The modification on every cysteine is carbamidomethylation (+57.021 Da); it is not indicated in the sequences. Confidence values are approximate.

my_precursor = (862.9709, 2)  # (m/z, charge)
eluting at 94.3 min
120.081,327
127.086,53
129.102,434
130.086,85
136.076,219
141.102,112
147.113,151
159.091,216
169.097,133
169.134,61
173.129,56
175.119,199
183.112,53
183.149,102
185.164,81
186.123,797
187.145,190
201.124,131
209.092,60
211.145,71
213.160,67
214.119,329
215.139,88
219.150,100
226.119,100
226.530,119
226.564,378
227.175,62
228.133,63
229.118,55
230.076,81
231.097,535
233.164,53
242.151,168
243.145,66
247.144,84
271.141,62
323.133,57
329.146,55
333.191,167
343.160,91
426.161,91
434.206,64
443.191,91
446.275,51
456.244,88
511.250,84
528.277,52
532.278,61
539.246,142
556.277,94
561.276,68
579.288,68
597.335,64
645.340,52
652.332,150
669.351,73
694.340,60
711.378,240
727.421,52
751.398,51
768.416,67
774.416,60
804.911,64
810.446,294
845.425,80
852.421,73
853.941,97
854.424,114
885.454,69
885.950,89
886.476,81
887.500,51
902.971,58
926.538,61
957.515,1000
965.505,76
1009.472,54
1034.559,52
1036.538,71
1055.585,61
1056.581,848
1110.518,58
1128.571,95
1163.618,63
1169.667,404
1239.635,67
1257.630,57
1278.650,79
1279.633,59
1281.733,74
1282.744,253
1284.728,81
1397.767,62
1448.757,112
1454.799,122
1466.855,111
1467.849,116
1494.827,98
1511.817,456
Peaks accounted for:
231.097: y2 +PD
597.335: y5 +RPI
711.378: y6 +N
810.446: y7 +V
957.515: y8 +F
1056.581: y9 +V
1169.667: y10 +L
1282.744: y11 +L
1397.767: y12 +D
1454.799: y13 +G
1511.817: y14 +G
214.119: b2 +NV
271.141: b3 +G
443.191: b5 +GD
556.277: b6 +L
669.351: b7 +L
768.416: b8 +V
1494.827: b14
426.161: b5-NH3
539.246: b6-NH3
652.332: b7-NH3
751.398: b8-NH3
186.123: a2
243.145: a3
528.277: a6
1466.855: a14
183.149: int PI-CO
185.164: int LV-CO
201.124: int DL-CO
211.145: int PI
213.160: int LV
219.150: int VF-CO
227.175: int LL
229.118: int DL
230.076: int GGD
247.144: int VF
329.146: int VGGD
343.160: int GGDL
120.081: F immonium
1467.849: a14 M+1
Best match: NVGGDLLVFVNRPIPD
Confidence: very strong, 99%
Chemical formula: C78H125N21O23
Explained intensity: 58%
Backbone bonds with an ion: 11 of 15
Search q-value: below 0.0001
Species: Fervidobacterium pennivorans
Stretches of unproven order: N1-V2, R12-I14, P15-D16

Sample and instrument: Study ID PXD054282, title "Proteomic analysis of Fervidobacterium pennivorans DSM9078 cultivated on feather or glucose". Sample species: Fervidobacterium pennivorans DSM 9078. Enzyme: trypsin. The instrument was Orbitrap Exploris 480.